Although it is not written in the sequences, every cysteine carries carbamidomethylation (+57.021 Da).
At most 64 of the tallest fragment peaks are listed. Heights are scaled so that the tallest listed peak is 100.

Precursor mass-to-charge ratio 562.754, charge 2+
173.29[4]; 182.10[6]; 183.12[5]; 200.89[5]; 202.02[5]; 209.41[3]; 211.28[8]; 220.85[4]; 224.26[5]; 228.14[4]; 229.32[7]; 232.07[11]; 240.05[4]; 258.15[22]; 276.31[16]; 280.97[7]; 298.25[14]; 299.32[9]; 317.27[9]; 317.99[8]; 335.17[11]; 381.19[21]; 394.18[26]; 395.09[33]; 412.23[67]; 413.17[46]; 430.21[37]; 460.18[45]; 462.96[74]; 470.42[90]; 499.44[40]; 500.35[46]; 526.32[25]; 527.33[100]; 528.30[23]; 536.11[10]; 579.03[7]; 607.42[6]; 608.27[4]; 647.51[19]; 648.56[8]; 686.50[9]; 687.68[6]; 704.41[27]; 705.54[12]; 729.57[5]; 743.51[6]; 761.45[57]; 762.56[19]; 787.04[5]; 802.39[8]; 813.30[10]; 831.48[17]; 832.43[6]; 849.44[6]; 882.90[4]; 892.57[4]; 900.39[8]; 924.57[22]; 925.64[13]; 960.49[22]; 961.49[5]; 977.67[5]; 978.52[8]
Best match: EAYGGFSHEK
Probability: 0.99
Calculated monoisotopic mass: 1123.4934 Da
Share of listed intensity explained: 42%
Backbone bonds with an ion: 7 of 9
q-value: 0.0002
Source protein: UPF0750 membrane protein YdeO (ydeO, P96672)
Location: 233-242
Organism: Bacillus subtilis
Precursor neutral mass: 1123.493 Da
Residues whose order the peaks leave open: E1-A2, S7-H8
Peak identities: 173.29 -> a(2), 258.15 -> y(2)-H2O, 276.31 -> y(2), 381.19 -> y(7)++, 460.18 -> b(5)-H2O, 462.96 -> y(8)++, 500.35 -> y(4), 607.42 -> b(6)-H2O, 647.51 -> y(5), 648.56 -> y(5) iso1, 686.50 -> y(6)-H2O, 704.41 -> y(6), 705.54 -> y(6) iso1, 743.51 -> y(7)-H2O, 761.45 -> y(7), 762.56 -> y(7) iso1, 831.48 -> b(8)-H2O, 832.43 -> b(8)-H2O iso1, 849.44 -> b(8), 924.57 -> y(8), 925.64 -> y(8) iso1, 960.49 -> b(9)-H2O, 961.49 -> b(9)-H2O iso1, 977.67 -> y(9)-H2O, 978.52 -> b(9)

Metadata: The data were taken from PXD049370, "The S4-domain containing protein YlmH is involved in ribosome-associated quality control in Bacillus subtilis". Material from Bacillus subtilis subsp. subtilis str. 168 was analysed. Sample conditions: strain: 168; material: cells; medium: LB; extract: anti-FLAG affinity pull-down, in-gel tryptic digest. Proteolysis: trypsin. The mass spectrometer was Q Exactive Plus. Fragments were measured at unit resolution, so match them within 0.5 m/z.